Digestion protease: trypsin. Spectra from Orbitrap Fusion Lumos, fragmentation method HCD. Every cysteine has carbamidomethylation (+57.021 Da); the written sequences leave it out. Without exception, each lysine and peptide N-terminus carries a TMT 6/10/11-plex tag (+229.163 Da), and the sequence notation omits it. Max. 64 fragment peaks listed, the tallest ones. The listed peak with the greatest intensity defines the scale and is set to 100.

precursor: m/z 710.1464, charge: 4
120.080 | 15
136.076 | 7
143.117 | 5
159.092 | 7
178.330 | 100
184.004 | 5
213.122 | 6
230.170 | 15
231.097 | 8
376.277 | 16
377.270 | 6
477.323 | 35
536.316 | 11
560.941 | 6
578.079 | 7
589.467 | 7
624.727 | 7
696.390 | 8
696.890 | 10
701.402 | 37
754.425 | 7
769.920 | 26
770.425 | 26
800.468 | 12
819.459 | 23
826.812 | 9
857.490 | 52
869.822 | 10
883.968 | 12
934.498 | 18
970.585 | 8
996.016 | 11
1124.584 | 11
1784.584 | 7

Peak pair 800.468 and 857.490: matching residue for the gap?
The observed gap, 57.022, agrees with the residue mass of glycine (G), 57.021.

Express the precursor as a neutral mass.
Computed: 2836.556 Da. Method: (m/z − 1.00728) × 4.

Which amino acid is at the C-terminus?
Lysine, written K.

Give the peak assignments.
376.28: y1 +K | 477.32: y2 +T | 696.39: y11 2+ | 769.92: y12 2+ +F | 819.46: y13 2+ +V | 883.97: y14 2+ +E | 934.50: y15 2+ +T | 701.40: b5 | 800.47: b6 +V | 857.49: b7 +G | 970.59: b8 +I | 996.02: b17 2+ | 1124.58: b20 2+ +LSG | 231.10: int(TE) | 120.08: imm. F | 230.17: whole tag | 696.89: y11 2+ iso1 | 770.43: y12 2+ iso1

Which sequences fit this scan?
SVLGDVGITEVFSDRADLSGITK
Conf.: confident, 99%

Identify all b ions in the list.
b5, b6, b7, b8, b17 and b20.

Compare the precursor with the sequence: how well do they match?
Theoretical m/z = 710.1470, thus error = -0.8 ppm.

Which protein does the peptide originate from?
Alpha-1-antiproteinase (SERPINA1, P34955, Bos taurus), residues 323 to 345.